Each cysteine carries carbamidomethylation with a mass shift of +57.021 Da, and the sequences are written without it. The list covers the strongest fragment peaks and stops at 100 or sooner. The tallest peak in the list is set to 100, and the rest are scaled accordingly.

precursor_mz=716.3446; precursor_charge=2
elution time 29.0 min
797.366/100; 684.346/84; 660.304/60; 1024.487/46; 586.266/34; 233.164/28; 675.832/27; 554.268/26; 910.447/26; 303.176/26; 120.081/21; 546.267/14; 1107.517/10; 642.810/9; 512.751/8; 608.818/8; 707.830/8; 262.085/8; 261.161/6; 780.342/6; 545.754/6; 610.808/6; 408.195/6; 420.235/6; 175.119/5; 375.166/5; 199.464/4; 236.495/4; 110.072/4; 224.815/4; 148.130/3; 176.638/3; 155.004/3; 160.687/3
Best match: FLM[Oxidation]NLHNNEAGR
Estimated confidence: almost certain
Modifications: oxidation on M3
Elemental formula: C60H94N20O19S
Mass error: +1.5 ppm
Share of listed intensity explained: 86%
Bond coverage: 9 of 11
Precursor neutral mass: 1430.675 Da
Fragment annotation: {"797.37": "y7", "684.35": "precursor-CH4SO++", "660.30": "y6", "1024.49": "y9", "586.27": "y10++", "233.16": "a2", "554.27": "y10-CH4SO++", "910.45": "y8", "303.18": "y3", "120.08": "F immonium", "546.27": "y5", "642.81": "y11++", "512.75": "y9++", "707.83": "precursor-NH3++", "262.09": "int. M[Oxidation]N", "261.16": "b2", "780.34": "y7-NH3", "610.81": "y11-CH4SO++", "408.20": "b3", "175.12": "y1", "110.07": "H immonium"}

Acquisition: The biological source of the sample is Homo sapiens. Digestion protease: trypsin. Peptide fragmentation: HCD.